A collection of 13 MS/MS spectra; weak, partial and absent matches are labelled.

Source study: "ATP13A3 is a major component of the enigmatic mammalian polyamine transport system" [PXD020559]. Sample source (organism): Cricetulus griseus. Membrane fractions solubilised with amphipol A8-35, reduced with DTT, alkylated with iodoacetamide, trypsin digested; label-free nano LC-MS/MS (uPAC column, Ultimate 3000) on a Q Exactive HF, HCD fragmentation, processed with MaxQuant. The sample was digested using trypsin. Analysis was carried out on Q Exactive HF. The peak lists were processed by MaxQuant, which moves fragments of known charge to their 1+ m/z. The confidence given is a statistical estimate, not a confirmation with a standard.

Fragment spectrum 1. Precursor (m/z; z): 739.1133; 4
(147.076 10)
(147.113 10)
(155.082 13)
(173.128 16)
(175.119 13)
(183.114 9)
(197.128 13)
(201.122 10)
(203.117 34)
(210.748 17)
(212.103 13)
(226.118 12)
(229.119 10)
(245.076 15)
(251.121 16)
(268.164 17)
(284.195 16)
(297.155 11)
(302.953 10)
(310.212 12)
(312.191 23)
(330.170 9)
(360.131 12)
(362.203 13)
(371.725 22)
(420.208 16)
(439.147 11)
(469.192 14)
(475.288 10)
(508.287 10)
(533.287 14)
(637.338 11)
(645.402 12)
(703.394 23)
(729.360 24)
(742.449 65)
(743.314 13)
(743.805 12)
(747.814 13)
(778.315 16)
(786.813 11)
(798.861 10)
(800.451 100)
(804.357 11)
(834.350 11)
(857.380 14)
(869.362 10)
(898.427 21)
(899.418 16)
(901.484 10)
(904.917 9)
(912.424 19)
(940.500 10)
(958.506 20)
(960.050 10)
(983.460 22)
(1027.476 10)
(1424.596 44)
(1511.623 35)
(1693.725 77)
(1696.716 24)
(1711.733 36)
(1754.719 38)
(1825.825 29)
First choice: FMC[Carbamidomethyl]AQLPNPVLDSISIIDTPGILSGEK plus a calcium ion in place of two protons (+37.947 Da), site not determined (possible)
Interpreted peaks:
147.11: y1
420.21: y4
533.29: y5
703.39: y7
800.45: y8
901.48: y9
439.15: b3
1424.60: b12
1511.62: b13
1711.73: b15
1693.73: b15-H2O
251.12: a2
268.16: int. PGI
284.20: int. GIL
310.21: int. PVL
360.13: int. C[Carbamidomethyl]AQ

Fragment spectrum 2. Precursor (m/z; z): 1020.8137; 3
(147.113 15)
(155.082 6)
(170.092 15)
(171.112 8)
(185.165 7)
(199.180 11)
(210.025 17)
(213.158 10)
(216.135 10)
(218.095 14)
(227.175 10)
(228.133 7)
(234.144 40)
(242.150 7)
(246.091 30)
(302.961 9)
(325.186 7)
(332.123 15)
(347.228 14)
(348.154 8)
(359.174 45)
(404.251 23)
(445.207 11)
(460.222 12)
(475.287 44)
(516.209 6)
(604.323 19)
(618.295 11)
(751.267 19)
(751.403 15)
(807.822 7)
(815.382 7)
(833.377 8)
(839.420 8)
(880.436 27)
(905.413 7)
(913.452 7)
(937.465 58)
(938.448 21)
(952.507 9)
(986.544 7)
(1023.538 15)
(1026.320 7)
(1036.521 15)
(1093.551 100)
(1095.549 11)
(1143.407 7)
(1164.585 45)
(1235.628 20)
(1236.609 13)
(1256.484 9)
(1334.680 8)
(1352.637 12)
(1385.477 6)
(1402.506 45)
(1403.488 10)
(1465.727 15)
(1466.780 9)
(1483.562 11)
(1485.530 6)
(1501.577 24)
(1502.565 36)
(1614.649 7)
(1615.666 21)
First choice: EEN[Deamidated]GSQLYTTNTC[Carbamidomethyl]AGQHEELPPKAVASK (possible); EENGSQLYTTN[Deamidated]TC[Carbamidomethyl]AGQHEELPPKAVASK (unlikely)
Interpreted peaks (first sequence):
147.11: y1
234.14: y2
404.25: y4
475.29: y5
216.14: y2-H2O

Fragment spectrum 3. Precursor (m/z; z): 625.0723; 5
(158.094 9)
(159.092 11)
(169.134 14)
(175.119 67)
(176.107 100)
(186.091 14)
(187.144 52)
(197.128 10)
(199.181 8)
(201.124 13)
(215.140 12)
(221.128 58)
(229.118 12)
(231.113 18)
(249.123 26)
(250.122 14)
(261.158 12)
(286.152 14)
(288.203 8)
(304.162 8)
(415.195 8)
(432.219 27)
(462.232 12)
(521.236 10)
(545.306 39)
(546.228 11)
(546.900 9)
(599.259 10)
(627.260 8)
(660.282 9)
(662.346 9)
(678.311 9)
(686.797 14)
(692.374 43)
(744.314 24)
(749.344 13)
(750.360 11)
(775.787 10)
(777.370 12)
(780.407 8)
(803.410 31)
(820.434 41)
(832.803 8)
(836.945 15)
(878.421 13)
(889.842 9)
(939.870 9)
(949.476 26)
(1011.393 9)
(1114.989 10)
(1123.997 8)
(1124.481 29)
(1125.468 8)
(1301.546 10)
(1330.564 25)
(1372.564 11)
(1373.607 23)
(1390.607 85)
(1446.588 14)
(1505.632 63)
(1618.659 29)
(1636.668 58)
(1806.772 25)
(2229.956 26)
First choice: FTLDC[Carbamidomethyl]THPVEDGIMDAANFEQFLQER plus a calcium ion in place of two protons (+37.947 Da), site not determined (probable)
Interpreted peaks:
175.12: y1
304.16: y2
432.22: y3
545.31: y4
692.37: y5
820.43: y6
660.28: y10^2
1390.61: y11
1505.63: y12
1636.67: y13
1806.77: y15
1124.00: y19^2
249.12: b2
1372.56: b12
686.80: b12^2
158.09: y1-NH3
286.15: y2-H2O
415.20: y3-NH3
803.41: y6-NH3
1301.55: y10-H2O
1373.61: y11-NH3
744.31: y12-H2O^2
1618.66: y13-H2O
2229.96: y19-NH3
1114.99: y19-H2O^2
231.11: b2-H2O
221.13: a2
169.13: int. PV-CO
187.14: int. TL-CO
197.13: int. PV
201.12: int. LD-CO
215.14: int. TL
229.12: int. LD
261.16: int. FL

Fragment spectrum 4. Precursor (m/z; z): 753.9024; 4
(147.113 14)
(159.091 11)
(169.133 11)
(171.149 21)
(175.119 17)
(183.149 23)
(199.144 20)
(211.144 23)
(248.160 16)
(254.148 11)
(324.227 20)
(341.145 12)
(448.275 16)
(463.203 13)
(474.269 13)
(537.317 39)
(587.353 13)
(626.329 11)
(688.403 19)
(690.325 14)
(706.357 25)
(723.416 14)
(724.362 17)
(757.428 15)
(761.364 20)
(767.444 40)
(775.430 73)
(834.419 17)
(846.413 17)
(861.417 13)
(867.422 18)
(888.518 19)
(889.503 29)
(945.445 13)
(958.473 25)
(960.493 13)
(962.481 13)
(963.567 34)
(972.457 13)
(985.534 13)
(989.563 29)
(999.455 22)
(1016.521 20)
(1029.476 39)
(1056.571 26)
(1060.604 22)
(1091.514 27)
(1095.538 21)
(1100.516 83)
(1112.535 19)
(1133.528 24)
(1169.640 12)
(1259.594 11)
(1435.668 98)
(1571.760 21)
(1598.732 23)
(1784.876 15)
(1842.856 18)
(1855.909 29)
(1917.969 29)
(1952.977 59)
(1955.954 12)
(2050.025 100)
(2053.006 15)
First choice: KPAAGLSAAPVPPAAAAPLLDLGSDSVPPAPR, carrying a potassium ion in place of a proton (+37.956 Da) at an undetermined site (possible)
Interpreted peaks:
175.12: y1
537.32: y5
723.42: y7
1133.53: y11
1571.76: y15
1784.88: y18
1855.91: y19
1952.98: y20
2050.03: y21
767.44: b9
963.57: b11
1060.60: b12
1016.52: y21-H2O^2
324.23: int. PLL

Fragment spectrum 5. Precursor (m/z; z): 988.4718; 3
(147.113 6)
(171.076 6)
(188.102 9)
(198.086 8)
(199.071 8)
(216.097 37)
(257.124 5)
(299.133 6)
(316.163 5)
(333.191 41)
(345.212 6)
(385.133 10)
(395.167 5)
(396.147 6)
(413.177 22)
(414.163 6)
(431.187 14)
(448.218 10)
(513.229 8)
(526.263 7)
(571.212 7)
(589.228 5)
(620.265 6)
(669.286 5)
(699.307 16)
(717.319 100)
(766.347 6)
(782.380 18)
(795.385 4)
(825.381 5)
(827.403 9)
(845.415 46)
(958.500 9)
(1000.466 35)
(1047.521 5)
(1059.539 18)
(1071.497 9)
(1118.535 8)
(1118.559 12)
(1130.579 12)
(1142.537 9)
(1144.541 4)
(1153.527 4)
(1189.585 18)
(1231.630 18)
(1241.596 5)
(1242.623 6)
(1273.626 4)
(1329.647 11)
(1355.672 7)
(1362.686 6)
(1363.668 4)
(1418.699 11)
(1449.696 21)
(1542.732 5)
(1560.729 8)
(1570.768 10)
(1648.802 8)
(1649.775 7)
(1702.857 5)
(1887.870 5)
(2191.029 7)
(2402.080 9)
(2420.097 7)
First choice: NTNTINNGTQQQAQSMTATIKPGDDWK via the M+1 peak (probable); NTNTINN[Deamidated]GTQQQAQSMTATIKPGDDWK (unlikely)
The extra dalton could be deamidation or an isotope peak.
Interpreted peaks (first sequence):
147.11: y1
333.19: y2
448.22: y3
620.27: y5
717.32: y6
845.42: y7
958.50: y8
1059.54: y9
1130.58: y10
1231.63: y11
1362.69: y12
1449.70: y13
1648.80: y15
2191.03: y20
216.10: b2
431.19: b4
316.16: y2-NH3
699.31: y6-H2O
827.40: y7-H2O
1560.73: y14-NH3
1887.87: y17-NH3
1144.54: y21-NH3^2
2402.08: y22-NH3
198.09: b2-H2O
199.07: b2-NH3
413.18: b4-H2O
414.16: b4-NH3
526.26: b5-H2O
188.10: a2
257.12: int. QQ
385.13: int. PGDD
571.21: int. PGDDW

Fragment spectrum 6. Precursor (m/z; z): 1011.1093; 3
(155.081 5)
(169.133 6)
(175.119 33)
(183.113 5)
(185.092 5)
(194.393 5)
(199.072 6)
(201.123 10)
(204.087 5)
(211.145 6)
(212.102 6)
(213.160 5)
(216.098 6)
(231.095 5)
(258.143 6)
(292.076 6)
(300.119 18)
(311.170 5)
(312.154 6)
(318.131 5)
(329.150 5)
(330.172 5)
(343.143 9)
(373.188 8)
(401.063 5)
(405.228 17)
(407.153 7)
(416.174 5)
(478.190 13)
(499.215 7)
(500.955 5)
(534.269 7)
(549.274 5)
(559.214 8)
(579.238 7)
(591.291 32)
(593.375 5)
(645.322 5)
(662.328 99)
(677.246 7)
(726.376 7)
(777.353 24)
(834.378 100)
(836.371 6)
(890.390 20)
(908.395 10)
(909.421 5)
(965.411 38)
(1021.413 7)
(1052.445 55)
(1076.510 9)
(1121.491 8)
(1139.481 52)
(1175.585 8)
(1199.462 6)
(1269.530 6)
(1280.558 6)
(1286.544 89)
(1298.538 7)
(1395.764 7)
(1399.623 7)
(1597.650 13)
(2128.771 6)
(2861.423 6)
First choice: YDQATDTIM[Oxidation]C[Carbamidomethyl]VTESIFSSMGDAGEMVR via the M+1 peak (probable)
Interpreted peaks:
175.12: y1
405.23: y3
534.27: y4
591.29: y5
662.33: y6
777.35: y7
834.38: y8
965.41: y9
1052.45: y10
1139.48: y11
1286.54: y12
1399.62: y13
407.15: b3
478.19: b4
579.24: b5
908.40: b8
1269.53: y12-NH3
677.25: b6-NH3
890.39: b8-H2O
183.11: int. VT-H2O
201.12: int. VT
231.10: int. TE
300.12: int. TDT-H2O
318.13: int. TDT
416.17: int. DQAT

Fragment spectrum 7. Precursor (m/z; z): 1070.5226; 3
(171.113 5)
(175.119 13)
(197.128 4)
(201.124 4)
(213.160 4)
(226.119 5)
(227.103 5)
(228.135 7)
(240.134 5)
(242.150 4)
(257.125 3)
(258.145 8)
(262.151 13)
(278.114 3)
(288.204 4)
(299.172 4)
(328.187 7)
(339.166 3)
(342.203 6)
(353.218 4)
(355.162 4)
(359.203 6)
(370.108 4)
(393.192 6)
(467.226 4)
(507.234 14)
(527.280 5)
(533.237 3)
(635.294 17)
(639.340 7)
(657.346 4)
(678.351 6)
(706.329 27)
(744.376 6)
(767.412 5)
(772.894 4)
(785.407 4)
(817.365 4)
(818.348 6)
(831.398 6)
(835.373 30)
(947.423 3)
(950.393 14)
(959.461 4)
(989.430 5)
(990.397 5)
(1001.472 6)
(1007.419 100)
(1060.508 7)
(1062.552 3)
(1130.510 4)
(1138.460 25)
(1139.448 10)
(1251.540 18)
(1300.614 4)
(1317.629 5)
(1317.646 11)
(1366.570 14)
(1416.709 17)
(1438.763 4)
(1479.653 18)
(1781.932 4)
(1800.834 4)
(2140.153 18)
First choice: GLSIGGTAGAFEQQVAGAVLDLM[Oxidation]GDEAQNMSR (probable)
Interpreted peaks:
175.12: y1
262.15: y2
393.19: y3
507.23: y4
635.29: y5
706.33: y6
835.37: y7
950.39: y8
1007.42: y9
171.11: b2
258.15: b3
785.41: b10
1317.65: b14
1416.71: b15
817.37: y7-H2O
818.35: y7-NH3
990.40: y9-NH3
1130.51: y21-H2O^2
240.13: b3-H2O
353.22: b4-H2O
639.34: b8-H2O
767.41: b10-H2O
1300.61: b14-NH3
201.12: int. LS
213.16: int. VL
228.14: int. QV
257.13: int. QQ
299.17: int. QVA
328.19: int. VLD
342.20: int. LDL
533.24: int. FEQQ

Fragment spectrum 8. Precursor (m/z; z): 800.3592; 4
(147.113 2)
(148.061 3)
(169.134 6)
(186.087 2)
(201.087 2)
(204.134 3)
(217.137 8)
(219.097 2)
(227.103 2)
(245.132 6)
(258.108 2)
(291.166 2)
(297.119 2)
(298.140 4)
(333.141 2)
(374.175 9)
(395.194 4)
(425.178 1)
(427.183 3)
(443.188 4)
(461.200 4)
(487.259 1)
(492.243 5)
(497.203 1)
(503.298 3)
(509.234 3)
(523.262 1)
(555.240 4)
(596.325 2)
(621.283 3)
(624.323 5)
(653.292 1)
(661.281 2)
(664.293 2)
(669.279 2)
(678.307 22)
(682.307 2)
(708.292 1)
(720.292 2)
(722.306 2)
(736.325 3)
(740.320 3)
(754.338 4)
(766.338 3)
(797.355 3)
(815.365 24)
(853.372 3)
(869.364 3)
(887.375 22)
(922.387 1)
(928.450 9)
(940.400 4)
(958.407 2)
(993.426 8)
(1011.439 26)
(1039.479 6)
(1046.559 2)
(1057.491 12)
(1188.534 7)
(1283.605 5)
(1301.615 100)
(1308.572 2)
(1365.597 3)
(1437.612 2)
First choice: not identified

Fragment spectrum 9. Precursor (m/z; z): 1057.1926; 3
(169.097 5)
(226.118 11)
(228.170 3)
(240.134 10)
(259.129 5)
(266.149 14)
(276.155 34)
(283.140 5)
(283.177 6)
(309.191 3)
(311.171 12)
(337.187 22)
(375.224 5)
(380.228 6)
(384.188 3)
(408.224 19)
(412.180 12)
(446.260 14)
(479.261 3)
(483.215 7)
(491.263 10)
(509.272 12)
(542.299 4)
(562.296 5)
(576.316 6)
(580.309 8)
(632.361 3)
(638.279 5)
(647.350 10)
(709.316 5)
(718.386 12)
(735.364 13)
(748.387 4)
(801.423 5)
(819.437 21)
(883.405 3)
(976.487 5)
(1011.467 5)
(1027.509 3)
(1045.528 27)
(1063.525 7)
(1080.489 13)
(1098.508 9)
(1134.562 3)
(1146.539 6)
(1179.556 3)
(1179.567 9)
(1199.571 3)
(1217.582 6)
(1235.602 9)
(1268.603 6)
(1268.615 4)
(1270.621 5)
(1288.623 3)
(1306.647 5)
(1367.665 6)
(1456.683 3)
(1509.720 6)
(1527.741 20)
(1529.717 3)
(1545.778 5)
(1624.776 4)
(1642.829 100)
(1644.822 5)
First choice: APAAPPAAATPEPQGEAPPAAATASSEQSVAVKE (confident)
Interpreted peaks:
276.16: y2
375.22: y3
446.26: y4
632.36: y6
976.49: y9
1063.53: y10
1134.56: y11
1235.60: y12
1306.65: y13
1545.78: y16
1642.83: y17
169.10: b2
240.13: b3
311.17: b4
408.22: b5
576.32: b7
647.35: b8
718.39: b9
819.44: b10
1045.53: b12
1527.74: b17
259.13: y2-NH3
1288.62: y13-H2O
801.42: b10-H2O
1027.51: b12-H2O
1509.72: b17-H2O
283.18: a4
380.23: a5
226.12: int. PQ
228.17: int. VK
266.15: int. APP
283.14: int. PQG
337.19: int. PAAP
412.18: int. EPQG
483.22: int. PQGEA
509.27: int. PPAAAT
638.28: int. PEPQGE

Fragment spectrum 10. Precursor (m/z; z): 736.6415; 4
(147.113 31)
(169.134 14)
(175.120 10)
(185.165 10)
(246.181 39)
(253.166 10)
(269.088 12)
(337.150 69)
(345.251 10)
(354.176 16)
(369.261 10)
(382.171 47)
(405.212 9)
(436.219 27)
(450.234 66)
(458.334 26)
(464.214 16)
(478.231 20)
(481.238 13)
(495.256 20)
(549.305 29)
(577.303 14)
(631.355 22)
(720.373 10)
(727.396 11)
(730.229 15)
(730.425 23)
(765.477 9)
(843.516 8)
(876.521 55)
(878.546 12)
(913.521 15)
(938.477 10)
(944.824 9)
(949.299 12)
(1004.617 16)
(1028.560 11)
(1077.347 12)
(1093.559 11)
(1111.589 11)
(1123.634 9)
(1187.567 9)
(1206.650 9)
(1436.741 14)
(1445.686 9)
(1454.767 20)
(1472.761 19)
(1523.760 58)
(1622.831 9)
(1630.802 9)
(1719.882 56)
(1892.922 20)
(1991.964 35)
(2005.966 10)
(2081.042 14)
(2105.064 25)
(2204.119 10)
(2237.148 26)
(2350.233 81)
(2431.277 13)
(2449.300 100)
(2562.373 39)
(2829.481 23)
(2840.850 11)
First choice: ID[Dehydrated]GNLVIRPYTPVSSDDDKGFVDLVVK (probable)
Interpreted peaks:
147.11: y1
246.18: y2
345.25: y3
458.33: y4
876.52: y8
1004.62: y9
1436.74: y13
1523.76: y14
1622.83: y15
1719.88: y16
2081.04: y19
2237.15: y20
2350.23: y21
2449.30: y22
2562.37: y23
382.17: b4
495.26: b5
1123.63: b10
2431.28: y22-H2O
478.23: b5-NH3
577.30: b6-NH3
354.18: a4
269.09: int. D[Dehydrated]GN
369.26: int. VIR

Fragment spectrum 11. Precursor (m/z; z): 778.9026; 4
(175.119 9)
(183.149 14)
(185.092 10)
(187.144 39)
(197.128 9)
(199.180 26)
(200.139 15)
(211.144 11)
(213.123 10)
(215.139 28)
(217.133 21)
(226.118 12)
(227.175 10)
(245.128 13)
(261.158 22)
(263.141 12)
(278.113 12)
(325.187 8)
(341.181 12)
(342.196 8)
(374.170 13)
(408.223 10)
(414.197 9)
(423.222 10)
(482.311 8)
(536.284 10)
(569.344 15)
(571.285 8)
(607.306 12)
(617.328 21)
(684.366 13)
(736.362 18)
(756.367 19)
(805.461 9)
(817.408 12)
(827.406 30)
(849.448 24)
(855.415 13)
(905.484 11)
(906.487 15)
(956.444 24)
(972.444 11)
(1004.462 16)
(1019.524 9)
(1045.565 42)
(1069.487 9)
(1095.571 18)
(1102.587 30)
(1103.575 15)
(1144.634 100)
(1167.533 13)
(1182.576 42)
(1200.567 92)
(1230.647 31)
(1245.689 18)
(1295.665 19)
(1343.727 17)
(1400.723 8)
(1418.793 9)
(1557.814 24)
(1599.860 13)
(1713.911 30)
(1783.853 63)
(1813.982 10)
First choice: AKNPTDKPIIGISTYN[Deamidated]VVPFEAGQYFNK (likely); AKNPTDKPIIGISTYNVVPFEAGQYFNK via the M+1 peak (unlikely)
The extra dalton could be deamidation or an isotope peak.
Interpreted peaks (first sequence):
261.16: y2
408.22: y3
571.29: y4
756.37: y6
827.41: y7
956.44: y8
1200.57: y10
200.14: b2
1599.86: b15
1813.98: b17
1418.79: b14-H2O
849.45: b16-NH3^2
341.18: int. DKP
374.17: int. PFE

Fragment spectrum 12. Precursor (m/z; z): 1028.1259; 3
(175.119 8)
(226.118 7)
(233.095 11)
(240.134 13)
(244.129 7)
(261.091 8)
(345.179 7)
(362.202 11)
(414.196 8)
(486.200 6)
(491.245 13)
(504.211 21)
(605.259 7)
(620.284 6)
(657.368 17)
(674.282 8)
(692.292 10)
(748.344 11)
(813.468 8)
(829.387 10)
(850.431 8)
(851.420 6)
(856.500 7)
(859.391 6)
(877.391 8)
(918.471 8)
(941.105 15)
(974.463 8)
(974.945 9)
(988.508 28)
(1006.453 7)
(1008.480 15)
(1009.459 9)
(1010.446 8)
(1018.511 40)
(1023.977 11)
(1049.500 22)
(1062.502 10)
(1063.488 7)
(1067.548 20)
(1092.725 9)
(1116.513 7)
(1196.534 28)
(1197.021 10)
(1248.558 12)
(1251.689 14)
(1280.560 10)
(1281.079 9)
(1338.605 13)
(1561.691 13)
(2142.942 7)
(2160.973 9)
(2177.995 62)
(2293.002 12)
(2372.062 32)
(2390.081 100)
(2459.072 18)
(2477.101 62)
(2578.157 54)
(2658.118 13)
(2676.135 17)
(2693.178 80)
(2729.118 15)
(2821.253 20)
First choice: MEKDTSPDMVTERPSEGEGKEQEENTK via the M+1 peak (confident)
Interpreted peaks:
362.20: y3
491.25: y4
620.28: y5
748.34: y6
877.39: y7
1062.50: y9
1248.56: y11
1561.69: y14
859.39: y15^2
1023.98: y18^2
2178.00: y19
2293.00: y20
2390.08: y21
2477.10: y22
2578.16: y23
2693.18: y24
2821.25: y25
261.09: b2
504.21: b4
605.26: b5
692.29: b6
1010.45: b18^2
345.18: y3-NH3
2160.97: y19-NH3
2372.06: y21-H2O
2459.07: y22-H2O
1280.56: y23-H2O^2
1281.08: y23-NH3^2
2676.14: y24-NH3
486.20: b4-H2O
674.28: b6-H2O
233.10: a2
244.13: int. KD

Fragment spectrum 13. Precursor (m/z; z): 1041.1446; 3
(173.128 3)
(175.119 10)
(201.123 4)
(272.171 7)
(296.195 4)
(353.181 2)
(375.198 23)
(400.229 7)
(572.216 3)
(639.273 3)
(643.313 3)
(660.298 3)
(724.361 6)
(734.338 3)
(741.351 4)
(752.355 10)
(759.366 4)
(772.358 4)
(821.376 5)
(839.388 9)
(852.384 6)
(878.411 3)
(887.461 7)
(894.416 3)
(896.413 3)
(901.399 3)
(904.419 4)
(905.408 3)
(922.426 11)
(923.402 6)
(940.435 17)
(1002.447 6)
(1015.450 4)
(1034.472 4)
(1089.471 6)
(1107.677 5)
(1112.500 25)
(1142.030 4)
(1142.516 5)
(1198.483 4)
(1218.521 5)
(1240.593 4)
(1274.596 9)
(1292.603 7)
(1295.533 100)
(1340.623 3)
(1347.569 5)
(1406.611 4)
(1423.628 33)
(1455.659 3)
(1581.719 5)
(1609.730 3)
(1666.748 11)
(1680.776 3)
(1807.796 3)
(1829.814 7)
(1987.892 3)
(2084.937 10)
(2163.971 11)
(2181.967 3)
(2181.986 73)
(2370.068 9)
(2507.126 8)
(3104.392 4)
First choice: EVTPALC[Carbamidomethyl]SLM[Oxidation]SSYGSVSGSESEPEEIPIK with a sodium ion in place of a proton (+21.982 Da) (unlocalised) (unlikely); C[Carbamidomethyl]TDAVKNGQAALEM[Oxidation]LQEERSVC[Carbamidomethyl]SHSER (unlikely)
The evidence is split between these peptides.
Interpreted peaks (first sequence):
1423.63: y13
1609.73: y15
1666.75: y16
1829.81: y17
1002.45: y19^2
1292.60: b12
1455.66: b13
660.30: y12-NH3^2
1406.61: y13-NH3
1274.60: b12-H2O
1581.72: b15-H2O
1680.78: b16-H2O
201.12: a2